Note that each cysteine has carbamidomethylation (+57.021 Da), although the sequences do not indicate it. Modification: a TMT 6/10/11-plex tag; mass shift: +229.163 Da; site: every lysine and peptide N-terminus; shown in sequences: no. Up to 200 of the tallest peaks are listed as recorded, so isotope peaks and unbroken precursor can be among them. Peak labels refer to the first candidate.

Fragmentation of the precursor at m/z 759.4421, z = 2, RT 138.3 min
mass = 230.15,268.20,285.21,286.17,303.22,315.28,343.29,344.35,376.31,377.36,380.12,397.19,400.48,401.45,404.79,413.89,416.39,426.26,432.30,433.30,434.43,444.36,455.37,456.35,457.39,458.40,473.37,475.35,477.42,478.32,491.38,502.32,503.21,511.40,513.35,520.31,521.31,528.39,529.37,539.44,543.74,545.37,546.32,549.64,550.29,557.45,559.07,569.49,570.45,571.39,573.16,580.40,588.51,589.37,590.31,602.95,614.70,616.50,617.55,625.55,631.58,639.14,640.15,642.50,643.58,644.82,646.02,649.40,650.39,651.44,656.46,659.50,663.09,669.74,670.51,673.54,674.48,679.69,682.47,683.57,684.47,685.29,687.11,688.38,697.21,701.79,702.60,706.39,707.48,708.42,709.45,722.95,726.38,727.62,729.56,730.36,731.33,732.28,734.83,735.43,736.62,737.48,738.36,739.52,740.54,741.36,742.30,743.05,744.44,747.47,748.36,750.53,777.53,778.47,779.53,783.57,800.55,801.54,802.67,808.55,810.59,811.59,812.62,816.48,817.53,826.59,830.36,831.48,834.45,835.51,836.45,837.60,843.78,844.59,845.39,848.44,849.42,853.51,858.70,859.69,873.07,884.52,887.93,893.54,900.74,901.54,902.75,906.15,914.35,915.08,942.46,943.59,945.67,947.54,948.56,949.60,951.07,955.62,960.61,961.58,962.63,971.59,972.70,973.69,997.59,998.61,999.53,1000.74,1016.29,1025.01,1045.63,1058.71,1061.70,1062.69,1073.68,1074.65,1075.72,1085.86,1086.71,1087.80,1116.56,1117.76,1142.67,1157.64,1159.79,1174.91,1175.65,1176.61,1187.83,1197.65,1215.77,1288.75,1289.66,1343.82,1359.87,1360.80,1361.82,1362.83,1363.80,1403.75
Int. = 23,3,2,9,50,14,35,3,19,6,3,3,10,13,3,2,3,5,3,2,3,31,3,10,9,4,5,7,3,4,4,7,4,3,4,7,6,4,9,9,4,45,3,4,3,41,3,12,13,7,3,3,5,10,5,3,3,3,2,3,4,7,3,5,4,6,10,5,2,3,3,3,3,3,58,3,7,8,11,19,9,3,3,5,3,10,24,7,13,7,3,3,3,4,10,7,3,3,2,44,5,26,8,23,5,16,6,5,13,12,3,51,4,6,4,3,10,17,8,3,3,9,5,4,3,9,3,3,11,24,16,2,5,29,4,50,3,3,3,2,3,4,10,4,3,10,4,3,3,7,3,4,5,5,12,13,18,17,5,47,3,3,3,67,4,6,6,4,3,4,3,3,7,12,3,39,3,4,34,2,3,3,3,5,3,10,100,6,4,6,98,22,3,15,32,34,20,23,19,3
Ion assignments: 303.22 [y2 +QR]; 432.30 [y3 +E]; 545.37 [y4 +L]; 674.48 [y5 +E]; 848.44 [y7 +SS]; 961.58 [y8 +L]; 1074.65 [y9 +L]; 1175.65 [y10 +T]; 343.29 [b1 +L]; 444.36 [b2 +T]; 557.45 [b3 +L]; 670.51 [b4 +L]; 844.59 [b6 +SS]; 973.69 [b7 +E]; 1086.71 [b8 +L]; 1215.77 [b9 +E]; 1343.82 [b10 +Q]; 285.21 [y2-H2O]; 286.17 [y2-NH3]; 744.44 [y6-NH3]; 831.48 [y7-NH3]; 1157.64 [y10-H2O]; 539.44 [b3-H2O]; 739.52 [b5-H2O]; 826.59 [b6-H2O]; 955.62 [b7-H2O]; 315.28 [a1]; 416.39 [a2]; 529.37 [a3]; 642.50 [a4]; 729.56 [a5]; 750.53 [p-H2O²⁺]; 546.32 [y4 isotope]; 740.54 [b5-H2O isotope]; 845.39 [b6 isotope]; 849.42 [y7 isotope]; 962.63 [y8 isotope]; 1075.72 [y9 isotope]; 1087.80 [b8 isotope]; 1176.61 [y10 isotope]
Plausible peptides:
1. LTLLSSELEQR	firm, 99%
Elemental formula: C63[13C]4H117N16[15N]O22; Mass error: +2.2 ppm; Backbone bonds with an ion: 9 of 10; Protein: Coiled-coil domain-containing protein 92 (CCDC92, Q53HC0); Residues the ladder does not order: none

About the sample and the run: organism=Homo sapiens. Conditions of this sample: run type: fraction series; strain: Jurkat; material: cells; health: T-cell acute lymphoblastic leukemia cell line; time: 4 hours; tmt channels: vehicle (DMSO) x3, ALV1 1 µM, ALV2 1 µM; fraction: 9. The proteins had been digested by trypsin. The peptide ions were fragmented by CID; the mass spectrometer was Orbitrap Fusion Lumos. Fragments were measured at unit resolution, so match them within 0.5 m/z.